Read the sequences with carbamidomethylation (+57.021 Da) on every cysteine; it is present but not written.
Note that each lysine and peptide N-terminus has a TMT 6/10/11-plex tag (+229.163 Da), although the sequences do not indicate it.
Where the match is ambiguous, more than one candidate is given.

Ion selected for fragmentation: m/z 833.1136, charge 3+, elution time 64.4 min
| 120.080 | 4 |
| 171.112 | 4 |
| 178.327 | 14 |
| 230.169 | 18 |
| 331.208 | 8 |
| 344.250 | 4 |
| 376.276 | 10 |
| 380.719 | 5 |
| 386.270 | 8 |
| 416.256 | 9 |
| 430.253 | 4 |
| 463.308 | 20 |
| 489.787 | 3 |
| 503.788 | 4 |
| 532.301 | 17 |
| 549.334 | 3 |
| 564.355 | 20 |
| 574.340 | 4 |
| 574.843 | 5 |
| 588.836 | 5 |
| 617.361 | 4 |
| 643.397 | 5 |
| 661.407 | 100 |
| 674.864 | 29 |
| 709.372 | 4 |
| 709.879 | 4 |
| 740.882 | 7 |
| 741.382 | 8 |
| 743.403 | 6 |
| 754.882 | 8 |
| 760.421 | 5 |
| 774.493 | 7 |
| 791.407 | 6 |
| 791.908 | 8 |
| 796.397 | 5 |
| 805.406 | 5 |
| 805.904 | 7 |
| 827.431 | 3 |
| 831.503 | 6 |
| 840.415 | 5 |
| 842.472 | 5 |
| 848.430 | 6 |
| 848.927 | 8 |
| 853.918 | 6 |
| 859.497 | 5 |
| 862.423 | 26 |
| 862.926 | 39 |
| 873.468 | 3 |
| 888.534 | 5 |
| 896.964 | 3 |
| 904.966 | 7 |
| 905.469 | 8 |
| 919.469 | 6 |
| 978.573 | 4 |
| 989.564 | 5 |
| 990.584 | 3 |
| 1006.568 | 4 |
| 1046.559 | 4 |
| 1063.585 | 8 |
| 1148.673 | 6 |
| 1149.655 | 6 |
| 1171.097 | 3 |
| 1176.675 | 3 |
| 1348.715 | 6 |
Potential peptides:
#1 RYPNVFGIGDCTNLPTSK [confident, 99%]
Mods: only the fixed ones
Calculated monoisotopic mass: 2496.3201 Da
Precursor error: -0.4 ppm
Explained intensity: 74%
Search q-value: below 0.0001
Protein match: Sulfide:quinone oxidoreductase, mitochondrial (SQOR, Q9Y6N5)
Precursor neutral mass: 2496.319 Da
Ions assigned: 661.41 is y4 | 862.93 is b13 2+ iso1 | 674.86 is b10 2+ | 862.42 is b13 2+ | 463.31 is y2 | 564.36 is y3 | 230.17 is intact tag | 532.30 is b7 2+ | 376.28 is y1 | 754.88 is b11 2+ | 331.21 is y4 2+ | 1063.59 is b7 | 386.27 is b1 | 805.90 is b12 2+ iso1 | 774.49 is y5 | 743.40 is b4-NH3 | 853.92 is b13-NH3 2+ | 1348.72 is b10 | 831.50 is a5 | 1148.67 is a8 | 805.41 is b12 2+ | 380.72 is b4 2+ | 588.84 is b8 2+ | 842.47 is b5-NH3 | 643.40 is y4-H2O | 888.53 is y6 | 859.50 is b5 | 796.40 is b12-H2O 2+ | 1006.57 is b6 | 1046.56 is b7-NH3 | 503.79 is b6 2+ | 978.57 is a6 | 171.11 is int(GI) | 120.08 is Imm-F | 430.25 is b5 2+ | 1176.68 is b8 | 827.43 is parent-NH3 3+ | 549.33 is b2

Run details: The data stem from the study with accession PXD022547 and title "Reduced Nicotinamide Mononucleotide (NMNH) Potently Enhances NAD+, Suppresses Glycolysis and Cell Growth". Organism: Homo sapiens. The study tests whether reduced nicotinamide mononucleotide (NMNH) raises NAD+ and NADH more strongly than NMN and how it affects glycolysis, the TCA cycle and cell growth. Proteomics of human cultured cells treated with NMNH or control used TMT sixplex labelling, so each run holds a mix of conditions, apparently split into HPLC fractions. Proteins were cut into peptides with trypsin. Mass spectrometer: Orbitrap Fusion Lumos. Fragmentation method: HCD.